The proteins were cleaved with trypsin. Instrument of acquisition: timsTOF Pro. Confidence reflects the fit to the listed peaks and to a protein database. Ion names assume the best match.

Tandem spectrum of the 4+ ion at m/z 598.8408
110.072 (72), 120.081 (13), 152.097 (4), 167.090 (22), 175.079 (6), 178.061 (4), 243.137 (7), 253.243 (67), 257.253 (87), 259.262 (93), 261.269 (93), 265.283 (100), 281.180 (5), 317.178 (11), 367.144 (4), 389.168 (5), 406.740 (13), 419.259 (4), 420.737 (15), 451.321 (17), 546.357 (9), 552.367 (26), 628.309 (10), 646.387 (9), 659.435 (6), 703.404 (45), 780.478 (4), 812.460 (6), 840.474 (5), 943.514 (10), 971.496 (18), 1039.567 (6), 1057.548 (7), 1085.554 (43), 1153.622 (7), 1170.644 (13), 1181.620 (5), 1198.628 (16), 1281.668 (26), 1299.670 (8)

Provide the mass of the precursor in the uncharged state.
Taking the proton mass 1.00728 off the m/z and then multiplying by 4 gives 2391.334 Da.

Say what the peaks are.
451.321 -> y(1) | 552.367 -> y(2) | 780.478 -> y(4) | 419.259 -> b(1) | 646.387 -> b(4) | 703.404 -> b(5) | 840.474 -> b(6) | 420.737 -> b(6)++ | 971.496 -> b(7) | 1085.554 -> b(8) | 1198.628 -> b(9) | 1299.670 -> b(10) | 1181.620 -> b(9)-NH3 | 1281.668 -> b(10)-H2O | 943.514 -> a(7) | 1057.548 -> a(8) | 1170.644 -> a(9) | 110.072 -> immonium H

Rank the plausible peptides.
(tmtpro)-NGGLGHMNITLLSDLTK(tmtpro), 0.99

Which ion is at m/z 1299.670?
The peak at m/z 1299.670 is assigned to b(10), which represents the first 10 residues (NGGLGHMNIT), charge 1+.